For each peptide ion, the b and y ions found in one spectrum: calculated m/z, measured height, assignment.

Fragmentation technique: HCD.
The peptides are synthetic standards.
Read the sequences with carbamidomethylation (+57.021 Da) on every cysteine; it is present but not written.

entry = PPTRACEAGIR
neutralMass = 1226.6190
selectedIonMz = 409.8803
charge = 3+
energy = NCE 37
peak, m/e, int, label
1, 175.119, 330, y1
2, 288.203, 10, y2
3, 345.224, 80, y3
4, 416.262, 230, y4
5, 466.740, 60, y8 2+
6, 517.264, 200, y9 2+
7, 545.304, 60, y5
8, 565.790, 999, y10 2+
9, 705.335, 90, y6
10, 776.372, 240, y7

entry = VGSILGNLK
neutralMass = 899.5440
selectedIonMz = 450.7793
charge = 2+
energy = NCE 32
peak, m/e, int, label
1, 147.113, 350, y1
2, 157.097, 360, b2
3, 216.134, 20, y4 2+
4, 244.129, 340, b3
5, 260.197, 170, y2
6, 272.676, 10, y5 2+
7, 329.218, 80, y6 2+
8, 357.213, 90, b4
9, 374.240, 110, y3
10, 431.261, 629, y4
11, 470.297, 20, b5
12, 527.319, 50, b6
13, 544.345, 999, y5
14, 657.429, 200, y6
15, 744.461, 310, y7
16, 801.483, 799, y8

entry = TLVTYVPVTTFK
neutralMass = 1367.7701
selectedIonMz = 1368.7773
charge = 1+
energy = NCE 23
peak, m/e, int, label
1, 496.277, 50, y4
2, 578.318, 70, b5
3, 677.387, 170, b6
4, 692.398, 999, y6
5, 791.466, 90, y7
6, 873.508, 40, b8
7, 954.529, 50, y8
8, 1055.577, 40, y9
9, 1222.672, 30, b11

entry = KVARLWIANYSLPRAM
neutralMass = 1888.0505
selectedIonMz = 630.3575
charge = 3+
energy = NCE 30
peak, m/e, int, label
1, 150.058, 130, y1
2, 221.095, 20, y2
3, 228.171, 20, b2
4, 237.628, 40, y4 2+
5, 284.700, 20, b5 2+
6, 377.197, 30, y3
7, 377.740, 150, b6 2+
8, 419.218, 40, y7 2+
9, 434.282, 180, b7 2+
10, 455.309, 50, b4
11, 469.800, 180, b8 2+
12, 474.249, 849, y4
13, 476.239, 30, y8 2+
14, 526.822, 280, b9 2+
15, 568.393, 40, b5
16, 587.333, 350, y5
17, 608.353, 110, b10 2+
18, 651.870, 40, b11 2+
19, 674.365, 999, y6
20, 754.472, 180, b6
21, 831.451, 320, y14 2+
22, 837.429, 440, y7
23, 867.556, 140, b7
24, 880.985, 400, y15 2+
25, 938.593, 170, b8
26, 951.472, 380, y8
27, 1022.509, 260, y9
28, 1052.636, 160, b9

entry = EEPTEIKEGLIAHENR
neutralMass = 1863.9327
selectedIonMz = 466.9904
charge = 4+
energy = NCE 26
peak, m/e, int, label
1, 259.092, 50, b2
2, 278.135, 60, y4 2+
3, 289.162, 40, y2
4, 313.654, 40, y5 2+
5, 370.196, 20, y6 2+
6, 389.547, 20, y10 3+
7, 418.204, 40, y3
8, 427.242, 80, y11 3+
9, 455.249, 50, y8 2+
10, 470.256, 50, y12 3+
11, 503.939, 220, y13 3+
12, 519.770, 80, y9 2+
13, 536.290, 999, y14 3+
14, 555.263, 80, y4
15, 583.817, 80, y10 2+
16, 626.300, 100, y5
17, 640.359, 70, y11 2+
18, 704.881, 70, y12 2+
19, 739.385, 20, y6
20, 755.405, 80, y13 2+
21, 909.490, 20, y8